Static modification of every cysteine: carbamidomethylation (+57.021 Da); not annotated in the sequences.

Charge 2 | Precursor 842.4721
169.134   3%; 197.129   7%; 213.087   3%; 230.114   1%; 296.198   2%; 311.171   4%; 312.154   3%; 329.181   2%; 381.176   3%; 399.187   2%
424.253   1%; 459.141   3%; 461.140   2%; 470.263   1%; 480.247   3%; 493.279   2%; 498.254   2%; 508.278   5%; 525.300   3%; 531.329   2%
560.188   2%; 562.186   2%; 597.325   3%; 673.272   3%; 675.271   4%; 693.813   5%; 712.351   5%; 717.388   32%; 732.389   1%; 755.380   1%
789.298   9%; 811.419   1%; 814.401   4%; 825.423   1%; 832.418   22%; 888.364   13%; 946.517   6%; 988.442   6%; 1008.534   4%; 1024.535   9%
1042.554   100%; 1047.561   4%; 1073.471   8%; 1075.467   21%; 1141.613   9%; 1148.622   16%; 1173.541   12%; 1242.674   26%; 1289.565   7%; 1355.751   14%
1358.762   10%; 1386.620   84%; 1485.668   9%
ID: QTVITVPLN[Deamidated]GEGVSIR
How sure: confident
Mods: deamidation on N9
Monoisotopic mass: 1682.9203 Da
Precursor error: +5.5 ppm
Backbone bonds with an ion: 8 of 15
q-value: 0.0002
Observed mass: 1682.930 Da
Residues the ladder does not order: Q1-T2, P7-L8, G10-E11, G12-R16
Fragment assignments:
531.329 → y5
717.388 → y7 +GE
832.418 → y8 +N[Deamidated]
1042.554 → y10 +PL
1141.613 → y11 +V
1242.674 → y12 +T
1355.751 → y13 +I
230.114 → b2 +QT
329.181 → b3 +V
814.401 → y8-H2O
1024.535 → y10-H2O
213.087 → b2-NH3
311.171 → b3-H2O
312.154 → b3-NH3
424.253 → b4-H2O
525.300 → b5-H2O
169.134 → internal VP-CO
197.129 → internal VP

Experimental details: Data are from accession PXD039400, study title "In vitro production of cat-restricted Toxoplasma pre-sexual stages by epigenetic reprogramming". Organisms in this study: Homo sapiens and Toxoplasma gondii RH. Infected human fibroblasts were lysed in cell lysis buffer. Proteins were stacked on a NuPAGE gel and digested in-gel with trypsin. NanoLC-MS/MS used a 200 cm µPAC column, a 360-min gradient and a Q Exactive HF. The sample: strain: RH AP2XII-1 mAID / AP2XI-2 mAID; material: infected human foreskin fibroblast cells; genotype: AP2XII-1 and AP2XI-2 conditional double knockdown (auxin-inducible degron); treatment: indole-3-acetic acid (AP2 depletion); time: 48 h; medium: DMEM with 10% fetal bovine serum. Digestion was done with trypsin. Mass spectrometer: Q Exactive HF.